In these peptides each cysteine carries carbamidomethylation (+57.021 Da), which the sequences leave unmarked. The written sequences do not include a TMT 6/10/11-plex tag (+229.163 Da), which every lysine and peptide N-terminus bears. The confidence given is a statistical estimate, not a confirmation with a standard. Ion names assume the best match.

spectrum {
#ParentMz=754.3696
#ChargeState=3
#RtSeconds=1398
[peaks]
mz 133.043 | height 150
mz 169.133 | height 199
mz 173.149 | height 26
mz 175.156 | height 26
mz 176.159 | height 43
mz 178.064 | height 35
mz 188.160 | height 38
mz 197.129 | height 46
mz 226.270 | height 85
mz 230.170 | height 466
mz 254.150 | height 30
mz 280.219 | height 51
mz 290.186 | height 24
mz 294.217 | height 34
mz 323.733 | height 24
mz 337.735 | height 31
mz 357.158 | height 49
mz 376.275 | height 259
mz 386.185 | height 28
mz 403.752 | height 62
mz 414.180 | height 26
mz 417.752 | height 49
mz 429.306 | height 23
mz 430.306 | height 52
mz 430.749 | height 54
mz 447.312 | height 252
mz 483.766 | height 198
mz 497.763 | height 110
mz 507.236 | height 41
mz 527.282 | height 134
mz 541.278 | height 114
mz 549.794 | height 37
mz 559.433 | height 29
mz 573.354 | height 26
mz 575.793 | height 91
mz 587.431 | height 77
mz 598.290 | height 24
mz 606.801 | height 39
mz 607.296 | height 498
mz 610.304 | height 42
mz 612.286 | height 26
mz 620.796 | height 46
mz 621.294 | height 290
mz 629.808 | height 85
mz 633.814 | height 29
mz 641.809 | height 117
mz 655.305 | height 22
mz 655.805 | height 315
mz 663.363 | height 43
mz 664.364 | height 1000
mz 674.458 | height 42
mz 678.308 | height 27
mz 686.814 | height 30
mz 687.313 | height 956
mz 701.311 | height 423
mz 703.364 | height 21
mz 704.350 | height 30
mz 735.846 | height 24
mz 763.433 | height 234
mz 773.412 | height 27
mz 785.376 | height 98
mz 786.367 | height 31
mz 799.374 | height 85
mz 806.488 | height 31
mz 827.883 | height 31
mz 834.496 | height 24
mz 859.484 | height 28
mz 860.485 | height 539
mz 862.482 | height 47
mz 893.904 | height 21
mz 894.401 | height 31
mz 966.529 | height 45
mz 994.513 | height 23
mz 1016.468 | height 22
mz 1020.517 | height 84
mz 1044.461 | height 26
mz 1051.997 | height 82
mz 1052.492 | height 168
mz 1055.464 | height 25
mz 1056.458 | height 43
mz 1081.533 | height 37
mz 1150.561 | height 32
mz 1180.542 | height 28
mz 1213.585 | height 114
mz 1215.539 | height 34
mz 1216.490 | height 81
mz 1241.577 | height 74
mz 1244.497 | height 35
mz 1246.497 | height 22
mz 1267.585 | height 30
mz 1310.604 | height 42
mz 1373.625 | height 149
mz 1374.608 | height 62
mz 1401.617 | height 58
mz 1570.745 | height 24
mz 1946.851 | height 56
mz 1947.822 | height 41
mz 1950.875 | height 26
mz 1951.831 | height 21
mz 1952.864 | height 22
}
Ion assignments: 376.275 y1 +K, 447.312 y2 +A, 664.364 y4 +GC, 763.433 y5 +V, 860.485 y6 +P, 430.749 y6++, 1020.517 y7 +C, 1180.542 y8 +C, 1267.585 y9 +S, 587.431 b1 +K, 294.217 b1++, 674.458 b2 +S, 337.735 b2++, 834.496 b3 +C, 417.752 b3++, 994.513 b4 +C, 497.763 b4++, 541.278 b5++ +S, 1241.577 b6 +C, 621.294 b6++, 1401.617 b7 +C, 701.311 b7++, 799.374 b9++ +PV, 827.883 b10++ +G, 612.286 b6-H2O++, 559.433 a1, 806.488 a3, 966.529 a4, 1213.585 a6, 1373.625 a7, 169.133 int PV-CO, 197.129 int PV, 254.150 int PVG, 357.158 int CPV, 414.180 int CPVG, 133.043 imm(C(cam)), 230.170 tag ion
Possible sequences:
1) KSCCSCCPVGCAK: 99%
PTMs: only the fixed ones; Theoretical neutral mass: 2260.0863 Da; Precursor error: +0.3 ppm; Matched intensity: 54%; Order not fixed by the main ion series: none

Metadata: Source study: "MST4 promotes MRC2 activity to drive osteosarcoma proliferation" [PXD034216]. The sample analysed here came from Homo sapiens. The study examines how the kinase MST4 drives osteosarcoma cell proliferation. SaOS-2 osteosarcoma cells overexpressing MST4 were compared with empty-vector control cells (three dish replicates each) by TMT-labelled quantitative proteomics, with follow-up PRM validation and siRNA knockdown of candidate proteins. Sample conditions: strain: SaOS-2; material: osteosarcoma cells; tmt mix: MST4 overexpression and empty vector control, three replicates each. The digest was prepared with trypsin. Fragment spectra were generated by HCD and measured on Orbitrap Fusion.